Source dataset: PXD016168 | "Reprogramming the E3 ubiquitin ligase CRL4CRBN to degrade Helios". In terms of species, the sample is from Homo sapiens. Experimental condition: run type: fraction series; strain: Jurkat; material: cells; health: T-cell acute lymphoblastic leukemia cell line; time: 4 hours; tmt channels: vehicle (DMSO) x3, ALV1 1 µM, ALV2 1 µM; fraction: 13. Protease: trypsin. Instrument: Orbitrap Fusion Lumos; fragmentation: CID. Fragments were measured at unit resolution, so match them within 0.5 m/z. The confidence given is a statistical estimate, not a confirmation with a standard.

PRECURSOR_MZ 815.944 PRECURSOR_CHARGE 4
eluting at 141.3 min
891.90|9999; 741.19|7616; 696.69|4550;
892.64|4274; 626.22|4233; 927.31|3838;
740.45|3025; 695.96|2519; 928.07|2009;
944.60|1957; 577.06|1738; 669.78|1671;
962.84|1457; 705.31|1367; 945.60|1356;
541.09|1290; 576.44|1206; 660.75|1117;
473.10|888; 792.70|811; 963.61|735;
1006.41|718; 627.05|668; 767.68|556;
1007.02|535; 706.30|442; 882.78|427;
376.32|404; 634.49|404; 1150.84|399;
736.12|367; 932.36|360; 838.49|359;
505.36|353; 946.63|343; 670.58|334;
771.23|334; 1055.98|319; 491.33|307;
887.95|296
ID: (+229.16)-LAS(+27.99)VPAGGAVAVSAAPGSAAPAAGSAPAAAEEK(+229.16)
Est. probability: 0.30
Neutral mass: 3259.747 Da
Labelled peaks: y1 +K(+229.16) at 376.32; y2 +E at 505.36; y3 +E at 634.49; y4 +A at 705.31; y7 +PAA at 944.60; y7²⁺ at 473.10; y18²⁺ at 891.90; y19²⁺ +A at 927.31; y20²⁺ +A at 962.84; b10²⁺ at 541.09; b11²⁺ +A at 576.44; b15²⁺ at 740.45; b8-H2O at 892.64; b22-H2O²⁺ at 1007.02; y4 isotope at 706.30; y7 isotope at 945.60